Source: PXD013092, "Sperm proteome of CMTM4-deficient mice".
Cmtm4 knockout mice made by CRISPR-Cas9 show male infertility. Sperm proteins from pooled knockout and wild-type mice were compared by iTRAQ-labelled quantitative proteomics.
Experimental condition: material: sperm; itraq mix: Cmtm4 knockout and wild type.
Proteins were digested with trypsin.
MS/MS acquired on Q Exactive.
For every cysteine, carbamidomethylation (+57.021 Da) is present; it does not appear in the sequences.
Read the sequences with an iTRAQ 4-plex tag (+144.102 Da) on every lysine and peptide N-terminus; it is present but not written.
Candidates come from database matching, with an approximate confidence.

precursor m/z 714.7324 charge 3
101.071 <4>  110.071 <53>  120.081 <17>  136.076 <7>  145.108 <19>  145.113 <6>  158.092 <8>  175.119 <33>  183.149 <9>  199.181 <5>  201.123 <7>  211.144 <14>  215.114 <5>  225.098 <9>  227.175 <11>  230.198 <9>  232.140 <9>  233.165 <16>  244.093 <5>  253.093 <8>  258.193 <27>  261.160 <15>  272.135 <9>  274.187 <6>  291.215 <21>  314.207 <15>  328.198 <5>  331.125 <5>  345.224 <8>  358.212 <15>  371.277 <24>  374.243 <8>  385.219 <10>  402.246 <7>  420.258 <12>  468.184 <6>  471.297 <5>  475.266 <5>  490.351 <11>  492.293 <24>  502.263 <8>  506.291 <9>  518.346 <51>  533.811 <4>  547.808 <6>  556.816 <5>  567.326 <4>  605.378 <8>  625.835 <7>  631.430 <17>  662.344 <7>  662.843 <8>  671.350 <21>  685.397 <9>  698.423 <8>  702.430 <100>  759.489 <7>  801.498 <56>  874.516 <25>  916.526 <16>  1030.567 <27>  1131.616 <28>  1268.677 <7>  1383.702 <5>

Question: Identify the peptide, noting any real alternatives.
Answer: LIFIQDHTNDVPLFLGR (secure, 99%)

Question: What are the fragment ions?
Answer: Q immonium 101.071, H immonium 110.071, F immonium 120.081, tag ion 145.108, y1-NH3 158.092, y1 175.119, internal-PL-CO 183.149, internal-PL 211.144, y2-NH3 215.114, internal-DH-CO 225.098, a1 230.198, y2 232.140, internal-IF-CO 233.165, internal-QD 244.093, internal-DH 253.093, b1 258.193, internal-IF 261.160, y3-NH3 328.198, internal-TND 331.125, y3 345.224, internal-PLF 358.212, b2 371.277, internal-IFI 374.243, internal-DHTN 468.184, internal-PLFL 471.297, y4-NH3 475.266, a3 490.351, y4 492.293, b7^2+ 506.291, b3 518.346, b8-H2O^2+ 547.808, b8^2+ 556.816, y5 605.378, y11-H2O^2+ 625.835, b4 631.430, b10-H2O^2+ 662.344, b10-NH3^2+ 662.843, b10^2+ 671.350, y6-NH3 685.397, y6 702.430, b5 759.489, y7 801.498, b6 874.516, y8 916.526, y9 1030.567, y10 1131.616, y11 1268.677, y12 1383.702

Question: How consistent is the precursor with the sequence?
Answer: From the calculated m/z, 714.7324, an error of -0.1 ppm follows.

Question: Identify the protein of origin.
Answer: Alpha-1-antitrypsin 1-6 (Serpina1f, Q9DCQ7), residues 389 to 405.

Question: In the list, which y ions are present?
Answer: y1, y2, y3, y4, y5, y6, y7, y8, y9, y10, y11 and y12.